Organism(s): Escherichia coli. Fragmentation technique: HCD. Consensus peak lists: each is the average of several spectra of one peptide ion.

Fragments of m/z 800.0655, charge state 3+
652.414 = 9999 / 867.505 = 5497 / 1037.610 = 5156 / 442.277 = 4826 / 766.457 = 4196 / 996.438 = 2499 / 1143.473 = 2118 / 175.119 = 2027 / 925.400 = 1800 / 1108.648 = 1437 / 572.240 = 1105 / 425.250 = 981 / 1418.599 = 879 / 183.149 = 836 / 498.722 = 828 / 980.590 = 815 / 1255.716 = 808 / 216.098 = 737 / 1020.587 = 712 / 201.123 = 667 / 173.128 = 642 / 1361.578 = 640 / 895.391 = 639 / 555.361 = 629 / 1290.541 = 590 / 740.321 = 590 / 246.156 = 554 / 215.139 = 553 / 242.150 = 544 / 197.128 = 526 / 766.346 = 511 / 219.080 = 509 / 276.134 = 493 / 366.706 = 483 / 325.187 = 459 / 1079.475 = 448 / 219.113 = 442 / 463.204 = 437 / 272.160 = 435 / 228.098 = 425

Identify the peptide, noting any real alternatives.
ASSIEHDGQAM[Oxidation]FAGLTNPLPVAR
Confidence: 99%

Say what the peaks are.
* 173.128 = SI-CO internal
* 175.119 = y1
* 197.128 = PV internal
* 201.123 = SI internal
* 215.139 = LT internal
* 216.098 = TN internal
* 219.080 = AM[Oxidation] internal
* 219.113 = FA internal
* 228.098 = b3-H2O
* 242.150 = AGL internal
* 246.156 = y2
* 272.160 = GLT internal
* 276.134 = FAG internal
* 325.187 = NPL internal
* 425.250 = y4-NH3
* 442.277 = y4
* 463.204 = b9++
* 498.722 = b10++
* 555.361 = y5
* 572.240 = b11++
* 652.414 = y6
* 740.321 = b7
* 766.346 = b15++
* 766.457 = y7
* 867.505 = y8
* 925.400 = b9
* 980.590 = y9
* 996.438 = b10
* 1020.587 = y10-NH3
* 1037.610 = y10
* 1079.475 = b11-CH4SO
* 1108.648 = y11
* 1143.473 = b11
* 1255.716 = y12
* 1290.541 = b12
* 1361.578 = b13
* 1418.599 = b14

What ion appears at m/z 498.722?
Ion: b10++. m/z: 498.722. Corresponds to the first 10 residues (ASSIEHDGQA), charge 2+.